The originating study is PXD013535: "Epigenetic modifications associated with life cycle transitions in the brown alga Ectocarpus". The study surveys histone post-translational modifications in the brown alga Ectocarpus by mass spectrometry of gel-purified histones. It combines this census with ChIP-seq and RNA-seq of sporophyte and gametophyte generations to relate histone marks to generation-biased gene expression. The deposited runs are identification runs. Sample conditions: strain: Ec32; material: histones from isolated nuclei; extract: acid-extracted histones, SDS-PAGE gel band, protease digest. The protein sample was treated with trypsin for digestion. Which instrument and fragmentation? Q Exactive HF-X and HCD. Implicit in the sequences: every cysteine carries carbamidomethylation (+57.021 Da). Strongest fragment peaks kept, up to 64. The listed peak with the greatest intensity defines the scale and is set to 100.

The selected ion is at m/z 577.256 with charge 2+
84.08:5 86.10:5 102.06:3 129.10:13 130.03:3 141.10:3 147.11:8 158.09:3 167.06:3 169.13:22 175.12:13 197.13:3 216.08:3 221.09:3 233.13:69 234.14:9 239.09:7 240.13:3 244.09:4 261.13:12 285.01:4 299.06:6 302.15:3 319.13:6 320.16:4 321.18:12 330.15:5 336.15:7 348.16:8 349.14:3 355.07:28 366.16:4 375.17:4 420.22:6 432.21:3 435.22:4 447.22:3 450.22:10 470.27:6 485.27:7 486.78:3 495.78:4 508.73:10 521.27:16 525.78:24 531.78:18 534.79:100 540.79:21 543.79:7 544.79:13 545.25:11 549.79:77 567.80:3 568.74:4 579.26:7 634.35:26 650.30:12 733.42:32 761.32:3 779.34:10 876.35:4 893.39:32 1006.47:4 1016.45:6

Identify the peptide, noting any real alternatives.
M[Oxidation]INEAEESSK
Confidence: firm

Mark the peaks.
84.08  Imm-K-NH3
86.10  Imm-L/I
102.06  Imm-E
129.10  y1-H2O+
147.11  y1+
197.13  b2-CH4SO+
233.13  a2+
234.14  y2+
261.13  b2+
321.18  y3+
375.17  b3+
432.21  y4-H2O+
450.22  y4+
545.25  precursor-CH4SO++
568.74  precursor-NH3++
579.26  y5+
650.30  y6+
779.34  y7+
876.35  y8-NH3+
893.39  y8+
1006.47  y9+

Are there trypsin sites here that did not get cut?
No, none.